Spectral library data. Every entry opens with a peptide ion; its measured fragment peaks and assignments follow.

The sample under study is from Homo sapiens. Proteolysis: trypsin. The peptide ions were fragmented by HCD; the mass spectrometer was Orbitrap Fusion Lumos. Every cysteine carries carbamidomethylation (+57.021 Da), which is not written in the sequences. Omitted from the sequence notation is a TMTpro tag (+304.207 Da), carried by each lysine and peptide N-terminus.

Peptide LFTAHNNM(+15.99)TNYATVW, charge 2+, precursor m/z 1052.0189
```text
#1 173.128:10
#2 178.404:98
#3 178.411:100
#4 188.070:14
#5 204.086:8
#6 205.097:8 (y1)
#7 230.170:8
#8 245.095:8
#9 304.165:8 (y2)
#10 305.214:10 (intact tag)
#11 318.145:8
#12 390.303:9 (a1)
#13 418.298:36 (b1)
#14 437.758:14
#15 494.780:27
#16 537.804:19
#17 551.802:64 (b7(2+))
#18 565.367:18 (b2)
#19 593.320:25
#20 625.319:51 (b8(2+))
#21 634.839:17
#22 666.414:24 (b3)
#23 666.837:31 (b9-18(2+))
#24 675.843:24 (b9(2+))
#25 686.867:10
#26 691.859:16
#27 692.353:20
#28 700.865:57
#29 709.861:10
#30 710.354:10
#31 718.867:15
#32 719.442:12 (b4-18)
#33 723.859:25 (b10-18(2+))
#34 724.352:26 (b10-17(2+))
#35 732.865:89 (b10(2+))
#36 737.451:56 (b4)
#37 759.886:12
#38 768.399:33
#39 773.391:11
#40 773.884:18
#41 774.467:9
#42 782.396:54
#43 791.393:8
#44 791.885:20
#45 800.398:54
#46 805.391:13 (b11-18(2+))
#47 805.882:18 (b11-17(2+))
#48 809.402:10
#49 814.396:81 (b11(2+))
#50 817.915:20
#51 841.401:20 (b12-17(2+))
#52 846.429:8
#53 846.515:22 (a5)
#54 849.915:44 (b12(2+))
#55 859.434:48
#56 874.510:49 (b5)
#57 882.428:10
#58 882.920:23
#59 891.433:73 (b13-18(2+))
#60 905.508:11
#61 988.553:32 (b6)
#62 1074.601:9 (a7)
#63 1102.594:19 (b7)
#64 1821.244:9
```
Confidence: 0.99